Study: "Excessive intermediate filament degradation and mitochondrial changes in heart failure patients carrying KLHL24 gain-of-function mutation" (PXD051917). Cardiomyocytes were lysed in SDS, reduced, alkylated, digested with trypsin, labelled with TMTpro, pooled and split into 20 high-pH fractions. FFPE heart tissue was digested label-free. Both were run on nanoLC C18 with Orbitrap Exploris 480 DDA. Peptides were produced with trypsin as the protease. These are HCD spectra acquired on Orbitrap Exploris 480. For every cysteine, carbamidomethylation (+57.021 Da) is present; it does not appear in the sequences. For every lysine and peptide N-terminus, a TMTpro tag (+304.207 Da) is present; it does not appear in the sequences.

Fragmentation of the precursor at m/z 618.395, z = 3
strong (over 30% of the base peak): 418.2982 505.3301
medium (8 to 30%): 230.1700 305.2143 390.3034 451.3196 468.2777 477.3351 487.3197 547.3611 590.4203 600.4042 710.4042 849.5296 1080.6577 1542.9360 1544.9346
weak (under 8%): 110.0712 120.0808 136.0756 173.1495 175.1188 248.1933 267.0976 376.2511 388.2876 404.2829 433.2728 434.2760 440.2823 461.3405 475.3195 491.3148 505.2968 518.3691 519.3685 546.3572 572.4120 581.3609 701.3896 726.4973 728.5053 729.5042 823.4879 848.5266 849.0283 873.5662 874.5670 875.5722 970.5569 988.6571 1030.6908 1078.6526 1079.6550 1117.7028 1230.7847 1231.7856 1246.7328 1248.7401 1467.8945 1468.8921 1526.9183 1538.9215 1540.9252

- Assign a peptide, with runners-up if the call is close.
  LYELFKK - 0.98

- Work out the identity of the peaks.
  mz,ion
451.3196,y1 +K
1030.6908,y3 +FK
418.2982,b1 +L
581.3609,b2 +Y
710.4042,b3 +E
823.4879,b4 +L
970.5569,b5 +F
390.3034,a1
120.0808,imm(F)
136.0756,imm(Y)
305.2143,tag ion